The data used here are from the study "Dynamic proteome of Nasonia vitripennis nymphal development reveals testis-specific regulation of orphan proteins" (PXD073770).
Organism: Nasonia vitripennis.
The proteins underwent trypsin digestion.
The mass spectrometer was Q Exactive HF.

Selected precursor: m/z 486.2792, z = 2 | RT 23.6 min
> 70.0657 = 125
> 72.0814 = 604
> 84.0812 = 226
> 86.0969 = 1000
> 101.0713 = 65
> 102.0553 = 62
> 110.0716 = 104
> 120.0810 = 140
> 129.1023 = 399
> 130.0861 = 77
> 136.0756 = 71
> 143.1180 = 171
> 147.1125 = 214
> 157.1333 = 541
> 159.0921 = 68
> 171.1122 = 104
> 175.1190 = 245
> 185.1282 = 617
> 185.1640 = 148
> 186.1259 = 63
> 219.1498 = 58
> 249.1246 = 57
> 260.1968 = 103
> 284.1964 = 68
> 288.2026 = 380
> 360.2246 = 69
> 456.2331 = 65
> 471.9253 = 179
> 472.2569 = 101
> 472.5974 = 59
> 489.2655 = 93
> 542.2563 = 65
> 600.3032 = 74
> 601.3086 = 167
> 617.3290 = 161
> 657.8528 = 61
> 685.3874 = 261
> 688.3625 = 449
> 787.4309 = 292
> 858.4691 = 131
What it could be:
- LAVAQENVK (almost certain)
Modifications: none
Calculated mass: 970.5447 Da
Mass error: -0.9 ppm
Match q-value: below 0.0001
Protein's organism: Nasonia vitripennis
Neutral mass: 970.544 Da
Order taken from the database: N7-V8
Ion assignments:
86.0969  L/I immonium
185.1282  b2
72.0814  V immonium
157.1333  a2
688.3625  y6
129.1023  y1-H2O
787.4309  y7
84.0812  K-NH3 immonium
147.1125  y1
143.1180  int. AV-CO
617.3290  y5
858.4691  y8
171.1122  int. AV
489.2655  y4
130.0861  y1-NH3
600.3032  y5-NH3
360.2246  y3
284.1964  b3
101.0713  Q immonium
102.0553  E immonium